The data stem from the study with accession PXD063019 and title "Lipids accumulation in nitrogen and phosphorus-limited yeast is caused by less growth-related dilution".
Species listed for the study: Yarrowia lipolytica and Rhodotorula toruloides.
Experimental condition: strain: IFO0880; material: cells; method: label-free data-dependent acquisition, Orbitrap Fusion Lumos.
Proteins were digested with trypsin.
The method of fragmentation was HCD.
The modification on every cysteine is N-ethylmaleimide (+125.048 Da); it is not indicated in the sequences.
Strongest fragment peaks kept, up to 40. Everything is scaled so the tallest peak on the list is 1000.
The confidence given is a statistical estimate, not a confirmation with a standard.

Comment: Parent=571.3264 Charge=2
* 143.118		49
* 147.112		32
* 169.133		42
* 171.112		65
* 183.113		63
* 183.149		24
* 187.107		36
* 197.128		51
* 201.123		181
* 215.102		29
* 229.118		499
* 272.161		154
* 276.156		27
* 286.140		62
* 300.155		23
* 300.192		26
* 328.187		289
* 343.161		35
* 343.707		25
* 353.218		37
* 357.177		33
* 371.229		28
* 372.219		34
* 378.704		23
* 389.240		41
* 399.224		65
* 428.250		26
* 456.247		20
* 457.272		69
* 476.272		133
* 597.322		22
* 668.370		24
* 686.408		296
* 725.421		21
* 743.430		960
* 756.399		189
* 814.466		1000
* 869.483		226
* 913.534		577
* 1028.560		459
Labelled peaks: 143.118 internal VA-CO, 147.112 y1, 171.112 internal VA, 187.107 internal DV-CO, 201.123 a2, 215.102 internal DV, 229.118 b2, 276.156 y2, 286.140 internal DVA, 300.192 a3, 328.187 b3, 343.161 internal DVAG, 343.707 y6^2, 371.229 y3-H2O, 372.219 y7^2, 389.240 y3, 399.224 b4, 428.250 a5, 456.247 b5, 457.272 y9^2, 476.272 y4, 686.408 y6, 725.421 y7-H2O, 743.430 y7, 814.466 y8, 913.534 y9, 1028.560 y10
Candidate: IDVAGPISLEK, 99%
Mods: none
Chemical formula: C51H88N12O17
Share of listed intensity explained: 85%